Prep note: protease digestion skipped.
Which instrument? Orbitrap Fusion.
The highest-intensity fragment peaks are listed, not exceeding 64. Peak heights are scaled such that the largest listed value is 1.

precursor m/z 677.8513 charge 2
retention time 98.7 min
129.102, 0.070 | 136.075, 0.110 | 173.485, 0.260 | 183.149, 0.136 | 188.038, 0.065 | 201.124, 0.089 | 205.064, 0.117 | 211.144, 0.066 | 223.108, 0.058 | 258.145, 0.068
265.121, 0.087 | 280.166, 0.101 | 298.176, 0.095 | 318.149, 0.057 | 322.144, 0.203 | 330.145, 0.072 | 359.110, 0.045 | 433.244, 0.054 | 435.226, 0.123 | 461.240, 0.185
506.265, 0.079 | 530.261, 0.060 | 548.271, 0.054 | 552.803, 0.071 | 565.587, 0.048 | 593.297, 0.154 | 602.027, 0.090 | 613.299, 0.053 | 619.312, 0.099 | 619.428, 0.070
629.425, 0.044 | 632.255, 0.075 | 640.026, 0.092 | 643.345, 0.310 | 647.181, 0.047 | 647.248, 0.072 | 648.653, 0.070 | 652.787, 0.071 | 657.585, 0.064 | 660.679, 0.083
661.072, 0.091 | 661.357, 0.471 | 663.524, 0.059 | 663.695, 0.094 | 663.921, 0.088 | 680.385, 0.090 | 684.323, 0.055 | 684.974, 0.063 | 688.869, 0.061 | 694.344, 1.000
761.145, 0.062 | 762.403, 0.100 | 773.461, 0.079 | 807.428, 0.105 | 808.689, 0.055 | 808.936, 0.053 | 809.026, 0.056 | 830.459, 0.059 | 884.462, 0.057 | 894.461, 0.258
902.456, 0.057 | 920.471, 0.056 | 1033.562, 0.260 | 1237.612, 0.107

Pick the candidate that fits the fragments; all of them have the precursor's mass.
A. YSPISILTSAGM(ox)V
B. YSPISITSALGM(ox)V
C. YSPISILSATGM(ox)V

Choose B, YSPISITSALGM(ox)V. b and y ions with a match: 10 for A, 15 for B and 10 for C.

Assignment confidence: confident
What each peak is:
y(2)	265.12
y(3)	322.14
y(4)	435.23
y(5)	506.27
y(6)	593.30
y(7)	694.34
y(8)	807.43
y(9)	894.46
b(4)	461.24
b(5)	548.27
b(6)	661.36
b(7)	762.40
b(9)	920.47
b(10)	1033.56
b(12)	1237.61
y(2)-64	201.12
y(3)-64	258.15
y(9)-64	830.46
b(3)-18	330.15
b(5)-18	530.26
b(6)-18	643.35
b(9)-18	902.46
a(2)	223.11
a(4)	433.24
int. PI-28	183.15
int. GM(ox)	205.06
int. PI	211.14
int. SPI-18	280.17
int. SPI	298.18
int. LGM(ox)	318.15
imm. Y	136.08